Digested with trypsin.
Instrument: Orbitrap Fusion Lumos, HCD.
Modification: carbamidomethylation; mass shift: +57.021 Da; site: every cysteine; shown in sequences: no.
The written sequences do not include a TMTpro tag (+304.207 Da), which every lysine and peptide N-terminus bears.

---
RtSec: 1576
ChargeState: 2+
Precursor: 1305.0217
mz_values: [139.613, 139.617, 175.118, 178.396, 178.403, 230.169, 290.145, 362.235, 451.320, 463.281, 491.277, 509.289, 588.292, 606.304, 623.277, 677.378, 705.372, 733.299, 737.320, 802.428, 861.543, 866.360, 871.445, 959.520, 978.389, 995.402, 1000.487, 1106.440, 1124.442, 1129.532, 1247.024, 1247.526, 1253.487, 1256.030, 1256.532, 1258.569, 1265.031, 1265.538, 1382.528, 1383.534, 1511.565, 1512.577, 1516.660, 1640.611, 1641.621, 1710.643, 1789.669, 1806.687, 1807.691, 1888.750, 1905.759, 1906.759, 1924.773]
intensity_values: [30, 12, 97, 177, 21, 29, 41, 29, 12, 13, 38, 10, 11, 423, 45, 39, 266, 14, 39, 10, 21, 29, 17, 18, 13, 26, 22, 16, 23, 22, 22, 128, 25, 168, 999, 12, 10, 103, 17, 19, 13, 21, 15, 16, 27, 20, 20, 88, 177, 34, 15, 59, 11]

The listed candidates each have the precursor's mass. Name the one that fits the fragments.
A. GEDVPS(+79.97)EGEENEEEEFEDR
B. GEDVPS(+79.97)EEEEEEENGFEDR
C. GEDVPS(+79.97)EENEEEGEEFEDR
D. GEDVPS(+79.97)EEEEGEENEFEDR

GEDVPS(+79.97)EEEEEEENGFEDR, labeled B. Matched ions (b and y): 9 for A, 16 for B, 10 for C and 12 for D.

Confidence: 0.99
Assigned peaks: 175.118 (y1); 290.145 (y2); 623.277 (y5); 737.320 (y6); 866.360 (y7); 995.402 (y8); 1124.442 (y9); 1253.487 (y10); 1382.528 (y11); 1511.565 (y12); 1640.611 (y13); 362.235 (b1); 491.277 (b2); 606.304 (b3); 705.372 (b4); 802.428 (b5); 1106.440 (y9-H2O); 1806.687 (y15-H3PO4); 1905.759 (y16-H3PO4); 588.292 (b3-H2O); 871.445 (b6-H3PO4); 1000.487 (b7-H3PO4); 1129.532 (b8-H3PO4); 1258.569 (b9-H3PO4); 1516.660 (b11-H3PO4); 463.281 (a2); 677.378 (a4); 1256.030 (precursor-H3PO4++); 1383.534 (y11 isotope); 1512.577 (y12 isotope); 1641.621 (y13 isotope); 1807.691 (y15-H3PO4 isotope)